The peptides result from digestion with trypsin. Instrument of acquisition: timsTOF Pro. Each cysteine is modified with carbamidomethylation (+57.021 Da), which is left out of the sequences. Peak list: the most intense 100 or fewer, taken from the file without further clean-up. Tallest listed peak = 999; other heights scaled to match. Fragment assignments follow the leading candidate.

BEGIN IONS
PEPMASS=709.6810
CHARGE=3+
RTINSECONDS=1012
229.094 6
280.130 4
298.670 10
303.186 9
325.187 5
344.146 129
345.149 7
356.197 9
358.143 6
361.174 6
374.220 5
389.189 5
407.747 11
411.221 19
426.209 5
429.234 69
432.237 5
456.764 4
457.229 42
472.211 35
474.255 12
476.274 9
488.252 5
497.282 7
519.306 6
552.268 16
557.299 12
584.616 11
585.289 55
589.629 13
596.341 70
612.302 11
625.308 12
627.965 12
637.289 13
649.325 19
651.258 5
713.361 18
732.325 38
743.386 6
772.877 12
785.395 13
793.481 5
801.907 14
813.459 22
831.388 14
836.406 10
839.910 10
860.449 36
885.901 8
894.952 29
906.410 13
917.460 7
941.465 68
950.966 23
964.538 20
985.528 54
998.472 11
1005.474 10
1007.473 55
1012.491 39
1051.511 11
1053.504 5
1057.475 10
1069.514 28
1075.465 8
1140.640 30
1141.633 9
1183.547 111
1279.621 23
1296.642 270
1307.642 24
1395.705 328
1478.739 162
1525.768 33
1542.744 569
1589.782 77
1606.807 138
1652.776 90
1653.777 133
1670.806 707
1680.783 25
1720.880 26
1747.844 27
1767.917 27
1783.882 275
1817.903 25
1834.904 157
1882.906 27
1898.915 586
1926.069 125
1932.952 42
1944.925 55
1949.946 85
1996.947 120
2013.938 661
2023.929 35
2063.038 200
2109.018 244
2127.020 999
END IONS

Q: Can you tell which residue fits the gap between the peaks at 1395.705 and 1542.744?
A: gap=147.039; residue=methionine (M) with oxidation; residue mass=147.035

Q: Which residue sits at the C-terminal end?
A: R, that is, arginine.

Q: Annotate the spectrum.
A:
y4 596.341
y4++ 298.670
y7 941.465
y8 1069.514
y9 1183.547
y10 1296.642
y11 1395.705
y12 1542.744
y13 1670.806
y14 1783.882
y15 1898.915
y16 2013.938
y16++ 1007.473
b3 344.146
b4 457.229
b5 585.289
b6 732.325
b7 831.388
y8-H2O 1051.511
y10-NH3 1279.621
y12-CH4SO 1478.739
y13-CH4SO 1606.807
y13-H2O 1652.776
y13-NH3 1653.777
y15-CH4SO 1834.904
y16-CH4SO 1949.946
y16-H2O++ 998.472
a4 429.234
p 2127.020
internal-LQM(+15.99)V 488.252
b3 iso1 345.149

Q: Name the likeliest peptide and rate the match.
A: IDDLQM(+15.99)VLNQTEDHRQR
Confidence in the match: very strong, 99%

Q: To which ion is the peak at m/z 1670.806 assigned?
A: m/z 1670.806, ion y13, the last 13 residues (QMVLNQTEDHRQR), charge 1+.

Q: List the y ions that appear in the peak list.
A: y4, y7, y8, y9, y10, y11, y12, y13, y14, y15 and y16.